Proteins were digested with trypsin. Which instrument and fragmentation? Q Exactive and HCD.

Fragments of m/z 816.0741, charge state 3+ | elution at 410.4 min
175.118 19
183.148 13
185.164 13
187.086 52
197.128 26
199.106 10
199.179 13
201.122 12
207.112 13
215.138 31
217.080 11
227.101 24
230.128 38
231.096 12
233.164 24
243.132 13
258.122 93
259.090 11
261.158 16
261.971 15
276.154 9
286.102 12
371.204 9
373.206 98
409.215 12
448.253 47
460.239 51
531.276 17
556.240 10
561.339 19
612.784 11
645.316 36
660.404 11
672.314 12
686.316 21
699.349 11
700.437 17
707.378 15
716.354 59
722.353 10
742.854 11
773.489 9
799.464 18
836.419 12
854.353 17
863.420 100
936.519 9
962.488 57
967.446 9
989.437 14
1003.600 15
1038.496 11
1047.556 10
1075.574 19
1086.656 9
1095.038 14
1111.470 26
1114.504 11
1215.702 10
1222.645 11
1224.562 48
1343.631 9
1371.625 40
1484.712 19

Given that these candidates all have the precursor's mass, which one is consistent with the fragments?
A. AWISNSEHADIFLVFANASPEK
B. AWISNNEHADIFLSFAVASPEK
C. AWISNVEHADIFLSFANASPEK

AWISNSEHADIFLVFANASPEK, candidate A.

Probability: 99%
Fragment assignments: 276.154 -> y2+ | 373.206 -> y3+ | 460.239 -> y4+ | 531.276 -> y5+ | 645.316 -> y6+ | 716.354 -> y7+ | 863.420 -> y8+ | 962.488 -> y9+ | 1075.574 -> y10+ | 1222.645 -> y11+ | 1038.496 -> y19++ | 1095.038 -> y20++ | 258.122 -> b2+ | 371.204 -> b3+ | 1111.470 -> b10+ | 556.240 -> b10++ | 1224.562 -> b11+ | 612.784 -> b11++ | 1371.625 -> b12+ | 686.316 -> b12++ | 1484.712 -> b13+ | 742.854 -> b13++ | 230.128 -> a2+ | 1343.631 -> a12+ | 199.106 -> PE-CO internal | 201.122 -> IS internal | 217.080 -> SE internal | 227.101 -> PE internal | 233.164 -> IF-CO internal | 261.158 -> IF internal